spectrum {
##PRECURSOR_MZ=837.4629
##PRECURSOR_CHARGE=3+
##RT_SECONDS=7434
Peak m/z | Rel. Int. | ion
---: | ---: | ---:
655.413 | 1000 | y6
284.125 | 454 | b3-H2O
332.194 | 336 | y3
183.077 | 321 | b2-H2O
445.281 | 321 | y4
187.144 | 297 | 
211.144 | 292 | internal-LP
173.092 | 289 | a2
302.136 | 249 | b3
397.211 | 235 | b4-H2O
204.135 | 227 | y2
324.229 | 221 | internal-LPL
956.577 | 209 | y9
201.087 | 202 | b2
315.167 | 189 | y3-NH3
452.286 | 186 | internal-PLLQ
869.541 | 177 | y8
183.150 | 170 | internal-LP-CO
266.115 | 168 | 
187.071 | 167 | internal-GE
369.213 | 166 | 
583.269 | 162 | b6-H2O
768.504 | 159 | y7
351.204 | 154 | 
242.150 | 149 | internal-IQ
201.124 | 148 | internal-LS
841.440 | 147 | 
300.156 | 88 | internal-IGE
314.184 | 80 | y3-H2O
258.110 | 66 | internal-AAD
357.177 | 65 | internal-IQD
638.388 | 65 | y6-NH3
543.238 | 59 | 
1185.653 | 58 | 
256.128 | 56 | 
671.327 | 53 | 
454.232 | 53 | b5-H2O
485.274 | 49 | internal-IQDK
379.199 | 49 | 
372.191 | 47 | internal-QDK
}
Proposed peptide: EATIGEIQDKVAADLSTLPLLQGK
Reliability: 0.90
Formula: C110H188N28O38
Monoisotopic mass: 2509.3639 Da
Error: +1.2 ppm
Explained intensity: 84%
Bond coverage: 9 of 23
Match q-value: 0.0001
Precursor neutral mass: 2509.367 Da
Order not shown by the fragments: E1-A2, I4-L15, P19-L20, G23-K24

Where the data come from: Taxon: Microbacterium sp. LEw-1055. Sample conditions: strain: Viu22. Enzymatic digestion was performed using trypsin. What were the spectra measured on? Q Exactive HF.